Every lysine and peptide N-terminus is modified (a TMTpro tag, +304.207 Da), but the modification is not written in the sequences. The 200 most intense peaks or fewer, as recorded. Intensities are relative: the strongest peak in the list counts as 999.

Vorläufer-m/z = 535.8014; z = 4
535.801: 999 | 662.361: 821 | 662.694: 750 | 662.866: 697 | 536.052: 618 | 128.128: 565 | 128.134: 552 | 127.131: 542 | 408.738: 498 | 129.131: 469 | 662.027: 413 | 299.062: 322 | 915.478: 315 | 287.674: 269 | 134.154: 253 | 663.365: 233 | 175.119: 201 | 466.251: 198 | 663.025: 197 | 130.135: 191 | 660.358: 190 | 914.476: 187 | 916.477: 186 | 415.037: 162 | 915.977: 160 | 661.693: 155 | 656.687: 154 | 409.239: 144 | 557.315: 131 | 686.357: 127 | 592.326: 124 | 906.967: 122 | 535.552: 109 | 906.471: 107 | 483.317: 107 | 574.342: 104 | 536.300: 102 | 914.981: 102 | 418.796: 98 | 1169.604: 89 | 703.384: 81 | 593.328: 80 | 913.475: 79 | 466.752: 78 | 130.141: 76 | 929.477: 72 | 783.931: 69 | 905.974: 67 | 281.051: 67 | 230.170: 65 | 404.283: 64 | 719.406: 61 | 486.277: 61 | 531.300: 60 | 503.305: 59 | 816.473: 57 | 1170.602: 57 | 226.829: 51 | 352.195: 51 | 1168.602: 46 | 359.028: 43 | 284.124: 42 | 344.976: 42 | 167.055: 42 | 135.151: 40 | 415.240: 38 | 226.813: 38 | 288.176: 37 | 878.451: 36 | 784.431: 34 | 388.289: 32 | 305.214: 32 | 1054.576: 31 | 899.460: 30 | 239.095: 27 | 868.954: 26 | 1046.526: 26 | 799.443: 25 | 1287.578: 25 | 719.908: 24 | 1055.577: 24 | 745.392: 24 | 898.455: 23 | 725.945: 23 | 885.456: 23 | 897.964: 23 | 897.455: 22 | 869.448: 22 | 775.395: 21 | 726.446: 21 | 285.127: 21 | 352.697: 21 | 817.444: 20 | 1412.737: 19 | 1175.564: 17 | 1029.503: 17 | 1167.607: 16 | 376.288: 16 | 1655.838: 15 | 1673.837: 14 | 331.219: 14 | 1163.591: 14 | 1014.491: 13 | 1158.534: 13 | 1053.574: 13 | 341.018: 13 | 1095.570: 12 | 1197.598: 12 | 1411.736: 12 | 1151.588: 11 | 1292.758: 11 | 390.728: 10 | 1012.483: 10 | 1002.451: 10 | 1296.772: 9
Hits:
#1 VKEEDDIEAATRR [99%]
Formula: C78[13C]14H156N22[15N]4O31; Share of listed intensity explained: 52%; Neutral mass: 2139.176 Da; Order taken from the database: A10-T11
Explained peaks: 175.119 y1, 331.219 y2, 503.305 y4, 574.342 y5, 287.674 y5++, 703.384 y6, 352.195 y6++, 816.473 y7, 408.738 y7++, 466.251 y8++, 1046.526 y9, 1175.564 y10, 868.954 y12++, 404.283 b1, 418.796 b2++, 483.317 b3++, 719.406 b7++, 783.931 b8++, 415.240 y3-NH3, 486.277 y4-NH3, 557.315 y5-NH3, 686.357 y6-NH3, 799.443 y7-NH3, 914.476 y8-NH3, 1029.503 y9-NH3, 1158.534 y10-NH3, 1287.578 y11-NH3, 376.288 a1, 531.300 precursor-H2O++++, 535.801 precursor++++, 305.214 whole tag, 127.131 reporter ion, 128.128 reporter ion, 128.134 reporter ion, 129.131 reporter ion, 130.135 reporter ion, 130.141 reporter ion, 134.154 reporter ion, 135.151 reporter ion, 288.176 y5++ M+1, 352.697 y6++ M+1, 409.239 y7++ M+1, 466.752 y8++ M+1, 536.052 precursor++++ M+1, 536.300 precursor++++ M+2, 719.908 b7++ M+1, 784.431 b8++ M+1, 869.448 y12++ M+1

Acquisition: Protease for the digest: trypsin. Note that the instrument was Orbitrap Fusion Lumos.